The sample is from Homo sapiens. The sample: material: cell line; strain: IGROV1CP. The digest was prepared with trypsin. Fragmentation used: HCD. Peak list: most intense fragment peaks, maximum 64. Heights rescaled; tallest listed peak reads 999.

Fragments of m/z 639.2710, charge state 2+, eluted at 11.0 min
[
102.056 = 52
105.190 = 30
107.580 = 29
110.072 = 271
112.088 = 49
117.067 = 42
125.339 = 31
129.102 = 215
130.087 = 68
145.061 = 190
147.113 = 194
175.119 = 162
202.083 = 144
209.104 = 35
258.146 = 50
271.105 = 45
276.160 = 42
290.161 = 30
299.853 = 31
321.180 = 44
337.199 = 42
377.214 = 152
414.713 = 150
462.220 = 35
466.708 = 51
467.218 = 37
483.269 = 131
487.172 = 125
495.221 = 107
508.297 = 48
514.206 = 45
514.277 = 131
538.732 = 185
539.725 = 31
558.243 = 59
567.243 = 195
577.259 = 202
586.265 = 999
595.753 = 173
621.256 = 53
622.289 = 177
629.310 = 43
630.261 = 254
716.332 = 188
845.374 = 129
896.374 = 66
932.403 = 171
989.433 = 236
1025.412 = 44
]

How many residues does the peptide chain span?
It has 13 residues.

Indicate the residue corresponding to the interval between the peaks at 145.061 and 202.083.
It works out to 57.022, which fits glycine (G) (residue mass 57.021).

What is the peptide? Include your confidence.
1. SGGSGSESDHTTR	secure

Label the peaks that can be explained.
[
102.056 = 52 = imm E
105.190 = 30 = unknown
107.580 = 29 = unknown
110.072 = 271 = imm H
112.088 = 49 = imm R-NH3
117.067 = 42 = a2
125.339 = 31 = unknown
129.102 = 215 = unknown
130.087 = 68 = unknown
145.061 = 190 = b2
147.113 = 194 = unknown
175.119 = 162 = y1
202.083 = 144 = b3
209.104 = 35 = unknown
258.146 = 50 = unknown
271.105 = 45 = b4-H2O
276.160 = 42 = unknown
290.161 = 30 = unknown
299.853 = 31 = unknown
321.180 = 44 = unknown
337.199 = 42 = unknown
377.214 = 152 = y3
414.713 = 150 = unknown
462.220 = 35 = unknown
466.708 = 51 = y8++
467.218 = 37 = unknown
483.269 = 131 = unknown
487.172 = 125 = unknown
495.221 = 107 = y9++
508.297 = 48 = unknown
514.206 = 45 = unknown
514.277 = 131 = y4
538.732 = 185 = y10++
539.725 = 31 = unknown
558.243 = 59 = y11-H2O++
567.243 = 195 = y11++
577.259 = 202 = unknown
586.265 = 999 = unknown
595.753 = 173 = y12++
621.256 = 53 = unknown
622.289 = 177 = unknown
629.310 = 43 = y5
630.261 = 254 = p-H2O++
716.332 = 188 = y6
845.374 = 129 = y7
896.374 = 66 = unknown
932.403 = 171 = y8
989.433 = 236 = y9
1025.412 = 44 = unknown
]